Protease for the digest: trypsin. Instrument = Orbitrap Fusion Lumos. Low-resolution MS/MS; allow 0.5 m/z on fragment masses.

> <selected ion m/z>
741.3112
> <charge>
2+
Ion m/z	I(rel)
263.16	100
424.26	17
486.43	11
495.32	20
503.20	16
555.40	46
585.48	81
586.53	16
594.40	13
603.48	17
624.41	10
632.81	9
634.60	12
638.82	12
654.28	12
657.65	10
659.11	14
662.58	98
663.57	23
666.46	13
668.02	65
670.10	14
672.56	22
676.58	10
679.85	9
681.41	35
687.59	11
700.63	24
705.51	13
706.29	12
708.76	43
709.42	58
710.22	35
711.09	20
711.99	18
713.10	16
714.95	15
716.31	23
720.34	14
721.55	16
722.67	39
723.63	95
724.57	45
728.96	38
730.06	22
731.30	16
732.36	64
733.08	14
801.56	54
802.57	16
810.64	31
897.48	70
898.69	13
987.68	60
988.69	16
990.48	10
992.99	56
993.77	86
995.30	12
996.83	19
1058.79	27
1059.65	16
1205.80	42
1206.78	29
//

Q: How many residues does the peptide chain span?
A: Residue count: 13.

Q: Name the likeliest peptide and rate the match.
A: DRVDVSEGEAM(ox)EE
Certainty: 90%

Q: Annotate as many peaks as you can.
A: y3 at 424.26; b4 at 486.43; y4 at 495.32; b5 at 585.48; b5 13C at 586.53; b11^2+ at 603.48; y5 at 624.41; b12^2+ at 668.02; b6 at 672.56; y6 at 681.41; p-H2O^2+ at 732.36; b7 at 801.56; b7 13C at 802.57; y7 at 810.64; y8 at 897.48; b9 at 987.68; b9 13C at 988.69; b10 at 1058.79; b10 13C at 1059.65; b11 at 1205.80; b11 13C at 1206.78